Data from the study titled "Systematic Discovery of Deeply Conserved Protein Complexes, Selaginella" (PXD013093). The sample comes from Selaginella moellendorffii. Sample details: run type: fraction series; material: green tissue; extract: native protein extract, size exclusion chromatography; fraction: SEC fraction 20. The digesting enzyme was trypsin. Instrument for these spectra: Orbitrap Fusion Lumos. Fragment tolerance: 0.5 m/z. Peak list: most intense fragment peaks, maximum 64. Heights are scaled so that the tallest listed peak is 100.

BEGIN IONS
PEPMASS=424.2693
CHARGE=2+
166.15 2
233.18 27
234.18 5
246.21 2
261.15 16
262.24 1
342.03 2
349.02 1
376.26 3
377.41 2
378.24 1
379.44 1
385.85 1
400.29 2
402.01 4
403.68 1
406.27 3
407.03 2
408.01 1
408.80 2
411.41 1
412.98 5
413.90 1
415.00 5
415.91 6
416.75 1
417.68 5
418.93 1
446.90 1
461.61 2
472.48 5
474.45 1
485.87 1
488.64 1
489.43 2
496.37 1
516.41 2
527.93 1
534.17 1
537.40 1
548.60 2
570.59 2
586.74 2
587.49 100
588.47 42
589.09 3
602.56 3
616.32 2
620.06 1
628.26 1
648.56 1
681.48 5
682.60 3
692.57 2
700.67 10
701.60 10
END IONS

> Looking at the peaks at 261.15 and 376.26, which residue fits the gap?
The residue mass of aspartate (D) is 115.03, which matches the gap of 115.11.

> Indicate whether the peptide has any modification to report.
Nope.

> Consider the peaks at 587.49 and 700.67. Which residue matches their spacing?
The step is 113.18; leucine or isoleucine (L/I) has residue mass 113.08 and matches it.

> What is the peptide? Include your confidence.
FLDLIVK
Confidence: almost certain

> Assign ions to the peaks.
a2+ = 233.18, b2+ = 261.15, b3+ = 376.26, y4+ = 472.48, y5+ = 587.49, y5+ isotope = 588.47, b5+ = 602.56, y6+ = 700.67

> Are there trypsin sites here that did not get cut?
Zero.

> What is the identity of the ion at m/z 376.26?
m/z 376.26 is assigned as b3+, that is, the first 3 residues (FLD), charge 1+.

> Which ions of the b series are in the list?
b2, b3 and b5.

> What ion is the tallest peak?
The ion y5+ gives the peak at m/z 587.49; it corresponds to the last 5 residues (DLIVK), charge 1+.